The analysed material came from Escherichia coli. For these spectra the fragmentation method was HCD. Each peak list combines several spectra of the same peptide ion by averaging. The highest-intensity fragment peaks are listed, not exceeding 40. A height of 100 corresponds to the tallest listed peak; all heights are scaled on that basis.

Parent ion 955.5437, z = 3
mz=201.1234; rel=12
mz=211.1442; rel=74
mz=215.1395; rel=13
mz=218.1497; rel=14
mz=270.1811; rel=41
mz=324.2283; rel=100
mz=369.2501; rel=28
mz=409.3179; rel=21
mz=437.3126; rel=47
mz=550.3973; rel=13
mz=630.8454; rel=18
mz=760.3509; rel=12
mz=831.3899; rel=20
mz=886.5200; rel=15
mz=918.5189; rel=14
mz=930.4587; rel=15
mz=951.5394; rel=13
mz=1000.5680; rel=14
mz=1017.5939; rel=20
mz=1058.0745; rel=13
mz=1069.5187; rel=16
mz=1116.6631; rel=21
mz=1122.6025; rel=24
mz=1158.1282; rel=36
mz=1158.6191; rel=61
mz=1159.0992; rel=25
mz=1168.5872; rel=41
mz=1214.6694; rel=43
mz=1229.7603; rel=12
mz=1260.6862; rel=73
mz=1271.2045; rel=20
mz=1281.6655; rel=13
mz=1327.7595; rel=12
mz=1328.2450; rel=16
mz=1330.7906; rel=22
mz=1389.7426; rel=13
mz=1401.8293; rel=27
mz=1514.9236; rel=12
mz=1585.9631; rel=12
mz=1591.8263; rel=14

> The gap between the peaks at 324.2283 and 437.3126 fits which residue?
The distance between the peaks is 113.0843, which fits the residue mass of leucine or isoleucine (L/I), 113.0841.

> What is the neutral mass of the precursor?
Neutral mass: 2863.609 Da; formula: (m/z − 1.00728) × 3.

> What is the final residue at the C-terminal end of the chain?
Lysine, K.

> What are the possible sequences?
PLLIIAEDVEGEALATLVVNTMRGIVK
Assignment confidence: secure

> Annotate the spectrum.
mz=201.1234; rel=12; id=?
mz=211.1442; rel=74; id=b2
mz=215.1395; rel=13; id=TL internal
mz=218.1497; rel=14; id=?
mz=270.1811; rel=41; id=GIV internal
mz=324.2283; rel=100; id=b3
mz=369.2501; rel=28; id=?
mz=409.3179; rel=21; id=a4
mz=437.3126; rel=47; id=b4
mz=550.3973; rel=13; id=b5
mz=630.8454; rel=18; id=?
mz=760.3509; rel=12; id=?
mz=831.3899; rel=20; id=?
mz=886.5200; rel=15; id=y17^2
mz=918.5189; rel=14; id=y8
mz=930.4587; rel=15; id=?
mz=951.5394; rel=13; id=?
mz=1000.5680; rel=14; id=y19^2
mz=1017.5939; rel=20; id=y9
mz=1058.0745; rel=13; id=y20^2
mz=1069.5187; rel=16; id=?
mz=1116.6631; rel=21; id=y10
mz=1122.6025; rel=24; id=y21^2
mz=1158.1282; rel=36; id=y22^2
mz=1158.6191; rel=61; id=y22^2 isotope
mz=1159.0992; rel=25; id=?
mz=1168.5872; rel=41; id=?
mz=1214.6694; rel=43; id=y23^2
mz=1229.7603; rel=12; id=y11
mz=1260.6862; rel=73; id=?
mz=1271.2045; rel=20; id=y24^2
mz=1281.6655; rel=13; id=?
mz=1327.7595; rel=12; id=y25^2
mz=1328.2450; rel=16; id=y25^2 isotope
mz=1330.7906; rel=22; id=y12
mz=1389.7426; rel=13; id=?
mz=1401.8293; rel=27; id=y13
mz=1514.9236; rel=12; id=y14
mz=1585.9631; rel=12; id=y15
mz=1591.8263; rel=14; id=?

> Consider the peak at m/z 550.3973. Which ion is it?
m/z 550.3973, ion b5, the first 5 residues (PLLII), charge 1+.

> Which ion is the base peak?
m/z 324.2283 is assigned as b3, that is, the first 3 residues (PLL), charge 1+.